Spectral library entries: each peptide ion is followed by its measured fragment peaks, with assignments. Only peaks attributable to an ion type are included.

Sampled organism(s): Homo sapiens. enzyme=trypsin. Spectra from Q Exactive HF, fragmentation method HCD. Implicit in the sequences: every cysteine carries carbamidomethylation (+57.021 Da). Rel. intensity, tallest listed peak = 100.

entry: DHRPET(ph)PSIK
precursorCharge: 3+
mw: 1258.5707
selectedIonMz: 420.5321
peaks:
110.072   17.22 <imm. H>, 129.103   84.42 <y1-H2O+>, 130.087   72.85 <y1-NH3+>
147.113   80.81 <y1+>, 167.082   7.30 <PS-H2O internal>, 185.093   8.19 <PS internal>
201.124   6.69 <SI internal>, 205.101   15.38 <b3++>, 222.645   5.36 <y4++>
225.099   12.13 <a2+>, 253.094   38.55 <b2+>, 254.162   5.50 <RP internal>
260.198   20.90 <y2+>, 318.149   9.07 <b5++>, 347.229   8.23 <y3+>
359.668   100.00 <b6-H3PO4++>, 382.188   7.32 <y9+++>, 387.873   99.46 <prec-H3PO4+++>
408.194   6.79 <b7-H3PO4++>, 408.657   6.48 <b6++>, 409.195   13.73 <b3+>
414.528   13.26 <prec-H2O+++>, 426.272   8.71 <y4-H2O+>, 444.283   51.46 <y4+>
451.711   27.64 <b8-H3PO4++>, 455.263   25.98 <y8-H3PO4++>, 491.694   76.90 <b8-H2O++>
500.699   7.22 <b8++>, 504.251   16.26 <y8++>, 508.252   10.44 <b9-H3PO4++>
527.320   11.69 <y5-H3PO4+>, 548.237   6.92 <b9-H2O++>, 557.240   5.66 <b9++>
656.361   7.84 <y6-H3PO4+>, 718.330   19.93 <b6-H3PO4+>, 902.414   7.68 <b8-H3PO4+>
982.381   6.62 <b8-H2O+>
END
Probability correct: 99%

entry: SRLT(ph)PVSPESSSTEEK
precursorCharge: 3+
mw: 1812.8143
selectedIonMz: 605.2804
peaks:
129.103   20.84 <y1-H2O+>, 130.087   4.49 <y1-NH3+>, 147.113   6.67 <y1+>
157.098   18.96 <SP-CO internal>, 169.134   23.10 <PV-CO internal>, 185.093   24.13 <SP internal>
197.129   9.62 <PV internal>, 199.109   25.63 <PE-CO internal>, 227.103   30.74 <PE internal>
227.114   3.62 <b2-NH3+>, 244.141   6.94 <b2+>, 258.146   5.60 <y2-H2O+>
266.151   5.37 <PVS-H2O internal>, 269.162   9.87 <b5-H3PO4++>, 276.156   13.16 <y2+>
284.161   33.15 <PVS internal>, 296.125   5.15 <SPE-H2O internal>, 314.135   15.23 <SPE internal>
357.225   6.05 <b3+>, 362.212   21.78 <b7-H3PO4++>, 401.168   4.26 <SPES internal>
411.201   21.68 <b7++>, 440.263   78.17 <b4-H3PO4+>, 488.218   15.98 <y9-H2O++>
497.224   100.00 <y9++>, 506.247   5.11 <y4+>, 537.316   6.99 <b5-H3PO4+>
538.241   23.49 <b4+>, 540.740   26.20 <y10++>, 593.280   15.16 <y5+>
636.385   13.11 <b6-H3PO4+>, 680.312   18.15 <y6+>, 706.367   18.60 <a6+>
723.416   10.58 <b7-H3PO4+>, 734.362   37.08 <b6+>, 767.345   75.88 <y7+>
803.384   64.70 <b7-H2O+>, 821.393   5.37 <b7+>, 878.374   7.65 <y8-H2O+>
896.386   24.63 <y8+>, 975.425   5.33 <y9-H2O+>, 993.441   54.59 <y9+>
1080.473   26.76 <y10+>
END
Probability correct: 99%

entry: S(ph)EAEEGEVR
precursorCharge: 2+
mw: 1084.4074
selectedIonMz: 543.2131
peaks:
173.093   3.65 <EA-CO internal>, 175.120   13.32 <y1+>, 199.072   21.44 <b2-H3PO4+>
201.088   9.00 <EA internal>, 241.083   2.60 <EE-H2O internal>, 257.162   1.84 <y2-NH3+>
259.094   3.46 <EE internal>, 269.054   1.56 <a2+>, 270.109   92.14 <b3-H3PO4+>
274.188   22.56 <y2+>, 279.038   1.87 <b2-H2O+>, 297.049   8.15 <b2+>
316.115   1.69 <EEG internal>, 368.087   7.40 <b3+>, 386.186   3.24 <y7-H2O++>
395.192   3.18 <y7++>, 399.152   15.38 <b4-H3PO4+>, 403.232   1.88 <y3+>
442.242   1.53 <y4-H2O+>, 460.253   35.94 <y4+>, 494.224   62.26 <prec-H3PO4++>
528.196   5.12 <b5-H3PO4+>, 571.285   4.31 <y5-H2O+>, 589.296   43.33 <y5+>
700.328   8.71 <y6-H2O+>, 714.259   2.60 <b7-H3PO4+>, 718.339   100.00 <y6+>
789.377   41.14 <y7+>, 900.408   3.54 <y8-H2O+>, 918.420   5.55 <y8+>
END
Probability correct: 99%

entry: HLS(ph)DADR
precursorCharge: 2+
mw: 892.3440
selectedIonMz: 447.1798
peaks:
110.072   78.25 <imm. H>, 112.088   1.97 <imm. R-NH3>, 158.093   3.17 <y1-NH3+>
175.120   28.45 <y1+>, 223.156   31.69 <a2+>, 251.151   45.04 <b2+>
273.120   2.11 <y2-NH3+>, 290.147   1.96 <y2+>, 320.173   2.78 <b3-H3PO4+>
361.184   21.84 <y3+>, 398.192   100.00 <prec-H3PO4++>, 435.200   4.09 <b4-H3PO4+>
438.174   1.24 <prec-H2O++>, 476.212   6.27 <y4+>, 506.239   1.58 <b5-H3PO4+>
533.177   3.71 <b4+>, 545.234   47.52 <y5-H3PO4+>, 621.265   6.34 <b6-H3PO4+>
643.211   8.04 <y5+>, 658.318   50.93 <y6-H3PO4+>, 719.241   3.53 <b6+>
756.294   1.21 <y6+>
END
Probability correct: 99%

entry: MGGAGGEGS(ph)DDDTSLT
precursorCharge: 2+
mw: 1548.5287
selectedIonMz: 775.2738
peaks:
120.066   24.99 <y1+>, 215.140   44.54 <y2-H2O+>, 233.151   72.01 <y2+>
246.092   30.68 <b3+>, 302.172   22.17 <y3-H2O+>, 317.129   26.45 <b4+>
560.215   44.13 <b7+>, 801.286   25.24 <b10-H3PO4+>, 1014.291   36.57 <b11+>
1031.343   23.18 <b12-H3PO4+>, 1129.316   52.49 <b12+>, 1212.352   25.56 <b13-H2O+>
1219.417   50.46 <b14-H3PO4+>, 1230.366   21.03 <b13+>, 1299.390   100.00 <b14-H2O+>
END
Probability correct: 99%

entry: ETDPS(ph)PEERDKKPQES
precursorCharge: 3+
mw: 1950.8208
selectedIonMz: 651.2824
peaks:
203.104   10.28 <a2+>, 213.088   17.82 <b2-H2O+>, 217.083   8.44 <y2-H2O+>
231.098   8.72 <b2+>, 328.114   7.87 <b3-H2O+>, 346.125   5.91 <b3+>
460.206   16.43 <y4+>, 536.243   57.00 <y13+++>, 558.787   9.90 <y9++>
574.586   2.95 <y14+++>, 588.302   3.29 <y5+>, 608.270   2.91 <y15+++>
645.614   21.28 <prec-NH3+++>, 662.829   6.08 <y11-H2O++>, 663.330   6.09 <y11-H2O++ 13C>
671.836   43.19 <y11++>, 672.337   53.83 <y11++ 13C>, 706.347   16.87 <y12-H3PO4++>
706.849   26.79 <y12-H3PO4++ 13C>, 716.395   3.31 <y6+>, 746.366   9.10 <b13-H3PO4++>
754.873   57.86 <y13-H3PO4++>, 755.341   4.41 <y12++>, 755.374   100.00 <y13-H3PO4++ 13C>
755.835   7.36 <y12++ 13C>, 803.859   12.75 <y13++>, 812.388   12.27 <y14-H3PO4++>
861.371   3.54 <y14++>, 862.909   4.38 <y15-H3PO4++>, 863.410   5.58 <y15-H3PO4++ 13C>
END
Probability correct: 99%